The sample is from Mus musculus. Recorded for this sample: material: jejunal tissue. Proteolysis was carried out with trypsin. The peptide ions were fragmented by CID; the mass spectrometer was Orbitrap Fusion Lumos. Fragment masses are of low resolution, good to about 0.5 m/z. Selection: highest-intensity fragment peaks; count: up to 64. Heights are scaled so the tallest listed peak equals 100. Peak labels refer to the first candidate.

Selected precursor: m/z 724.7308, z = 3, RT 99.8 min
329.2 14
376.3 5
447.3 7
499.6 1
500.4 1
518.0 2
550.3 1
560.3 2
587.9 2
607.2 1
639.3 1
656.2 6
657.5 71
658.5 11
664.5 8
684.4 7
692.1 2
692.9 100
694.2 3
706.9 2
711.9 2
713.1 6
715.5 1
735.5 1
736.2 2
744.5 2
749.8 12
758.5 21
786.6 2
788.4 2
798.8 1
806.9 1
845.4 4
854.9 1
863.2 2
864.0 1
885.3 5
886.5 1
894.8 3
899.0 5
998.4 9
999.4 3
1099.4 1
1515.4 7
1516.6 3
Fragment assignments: y4(2+) or b3(2+) (329.2) | y1 (376.3) | y2 (447.3) | y3 (560.3) | y9(2+) (587.9) | y4 (657.5) | y4+i (658.5) | b9(2+) (664.5) | b10(2+) (692.9) | y11(2+) (694.2) | y12(2+) or b11(2+) (758.5) | y6 (845.4) | b5 (885.3) | b5+i (886.5) | b14(2+) (899.0) | b6 (998.4) | b6+i (999.4) | b7 (1099.4)
Peptide call: [+229.1629]-YYTEVITNNGMPLAK[+229.1629] (almost certain)
Mods: a TMT 6/10/11-plex tag on the N-terminus and a TMT 6/10/11-plex tag on K15
Error: +0.2 ppm
Matched intensity: 79%
Bond coverage: 10 of 14
From protein: Lactase/phlorizin hydrolase (Lct, F8VPT3)
Location: 1358-1372
Protein's organism: Mus musculus
Precursor neutral mass: 2171.171 Da
Order not fixed by the main ion series: Y1-E4